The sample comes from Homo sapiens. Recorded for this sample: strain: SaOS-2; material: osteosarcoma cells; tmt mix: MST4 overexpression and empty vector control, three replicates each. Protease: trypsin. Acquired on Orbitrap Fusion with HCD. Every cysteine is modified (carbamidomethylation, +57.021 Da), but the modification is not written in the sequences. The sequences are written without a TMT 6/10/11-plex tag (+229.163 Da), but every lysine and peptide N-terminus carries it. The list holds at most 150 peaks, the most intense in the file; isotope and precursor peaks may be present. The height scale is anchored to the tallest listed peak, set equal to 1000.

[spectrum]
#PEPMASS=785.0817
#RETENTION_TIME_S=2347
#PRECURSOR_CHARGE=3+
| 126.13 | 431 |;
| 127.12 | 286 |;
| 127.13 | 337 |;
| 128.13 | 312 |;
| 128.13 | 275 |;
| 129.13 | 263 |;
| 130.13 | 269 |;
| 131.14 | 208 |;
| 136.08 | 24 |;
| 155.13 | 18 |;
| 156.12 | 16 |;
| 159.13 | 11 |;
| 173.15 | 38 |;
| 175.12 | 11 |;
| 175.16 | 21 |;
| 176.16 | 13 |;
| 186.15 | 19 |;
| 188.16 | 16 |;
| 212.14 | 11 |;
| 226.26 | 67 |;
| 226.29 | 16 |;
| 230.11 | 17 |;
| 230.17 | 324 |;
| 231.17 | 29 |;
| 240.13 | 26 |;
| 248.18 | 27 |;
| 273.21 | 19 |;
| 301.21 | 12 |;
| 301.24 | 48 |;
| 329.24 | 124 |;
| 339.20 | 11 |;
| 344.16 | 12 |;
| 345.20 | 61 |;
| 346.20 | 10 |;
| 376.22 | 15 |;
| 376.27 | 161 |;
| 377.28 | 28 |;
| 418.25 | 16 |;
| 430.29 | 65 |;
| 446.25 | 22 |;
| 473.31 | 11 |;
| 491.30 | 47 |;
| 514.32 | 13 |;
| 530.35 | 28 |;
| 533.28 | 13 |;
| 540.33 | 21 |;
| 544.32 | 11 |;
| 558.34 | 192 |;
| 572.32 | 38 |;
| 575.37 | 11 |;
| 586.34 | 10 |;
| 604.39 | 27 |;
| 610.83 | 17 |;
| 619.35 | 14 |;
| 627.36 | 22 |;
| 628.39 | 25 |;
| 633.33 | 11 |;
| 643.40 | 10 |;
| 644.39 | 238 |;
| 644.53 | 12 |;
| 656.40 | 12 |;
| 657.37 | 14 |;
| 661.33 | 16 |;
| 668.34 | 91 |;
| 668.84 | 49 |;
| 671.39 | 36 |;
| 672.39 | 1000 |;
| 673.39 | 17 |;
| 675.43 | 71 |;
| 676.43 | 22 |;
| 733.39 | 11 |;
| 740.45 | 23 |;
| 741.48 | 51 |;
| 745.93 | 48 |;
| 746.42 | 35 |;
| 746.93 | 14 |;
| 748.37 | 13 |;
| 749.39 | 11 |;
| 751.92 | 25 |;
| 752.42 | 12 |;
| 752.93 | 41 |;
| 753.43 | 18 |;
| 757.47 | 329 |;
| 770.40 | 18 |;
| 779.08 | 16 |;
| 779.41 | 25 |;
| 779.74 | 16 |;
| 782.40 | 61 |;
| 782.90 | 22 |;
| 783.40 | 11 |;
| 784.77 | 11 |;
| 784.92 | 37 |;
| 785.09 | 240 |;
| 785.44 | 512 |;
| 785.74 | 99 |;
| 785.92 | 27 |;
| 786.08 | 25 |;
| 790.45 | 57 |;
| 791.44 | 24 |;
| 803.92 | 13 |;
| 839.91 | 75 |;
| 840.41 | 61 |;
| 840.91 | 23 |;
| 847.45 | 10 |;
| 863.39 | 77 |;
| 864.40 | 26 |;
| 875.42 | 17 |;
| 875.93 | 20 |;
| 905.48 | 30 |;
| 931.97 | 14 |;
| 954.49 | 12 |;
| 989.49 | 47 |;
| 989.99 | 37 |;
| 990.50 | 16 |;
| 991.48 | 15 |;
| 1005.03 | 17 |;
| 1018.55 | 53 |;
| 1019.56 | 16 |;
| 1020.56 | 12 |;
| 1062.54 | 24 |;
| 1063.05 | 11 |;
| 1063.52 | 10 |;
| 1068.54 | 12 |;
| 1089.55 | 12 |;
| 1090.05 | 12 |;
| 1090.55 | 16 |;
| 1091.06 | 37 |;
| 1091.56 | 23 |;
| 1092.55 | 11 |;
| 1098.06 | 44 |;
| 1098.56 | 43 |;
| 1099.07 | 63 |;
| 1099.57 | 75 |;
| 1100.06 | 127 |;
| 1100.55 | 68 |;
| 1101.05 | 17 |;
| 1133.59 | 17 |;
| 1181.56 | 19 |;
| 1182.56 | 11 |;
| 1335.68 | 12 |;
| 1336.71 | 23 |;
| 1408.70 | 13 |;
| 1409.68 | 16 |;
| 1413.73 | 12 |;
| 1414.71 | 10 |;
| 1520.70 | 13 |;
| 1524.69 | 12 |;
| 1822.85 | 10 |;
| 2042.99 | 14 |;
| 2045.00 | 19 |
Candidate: DTSQSDKDLDDALDK
Match confidence: 99%
PTMs: only the fixed ones
Error: -1.4 ppm
Intensity explained: 50%
Taxon: Homo sapiens
Observed mass: 2352.223 Da
Labelled peaks: 376.27 y1, 491.30 y2, 604.39 y3, 675.43 y4, 790.45 y5, 905.48 y6, 1018.55 y7, 1133.59 y8, 745.93 y9²⁺, 954.49 y13²⁺, 1005.03 y14²⁺, 345.20 b1, 446.25 b2, 533.28 b3, 661.33 b4, 748.37 b5, 863.39 b6, 610.83 b7²⁺, 1335.68 b8, 668.34 b8²⁺, 782.40 b10²⁺, 839.91 b11²⁺, 875.42 b12²⁺, 931.97 b13²⁺, 989.49 b14²⁺, 418.25 a2, 779.08 precursor-H2O³⁺, 785.09 precursor³⁺, 230.17 intact tag, 126.13 reporter, 127.12 reporter, 127.13 reporter, 128.13 reporter, 128.13 reporter, 129.13 reporter, 130.13 reporter, 131.14 reporter, 231.17 intact tag 13C, 346.20 b1 13C, 377.28 y1 13C, 668.84 b8²⁺ 13C, 676.43 y4 13C, 746.42 y9²⁺ 13C, 779.41 precursor-H2O³⁺ 13C, 779.74 precursor-H2O³⁺ 13C2, 782.90 b10²⁺ 13C, 783.40 b10²⁺ 13C2, 840.41 b11²⁺ 13C, 840.91 b11²⁺ 13C2, 864.40 b6 13C, 875.93 b12²⁺ 13C, 989.99 b14²⁺ 13C, 990.50 b14²⁺ 13C2, 1019.56 y7 13C, 1020.56 y7 13C2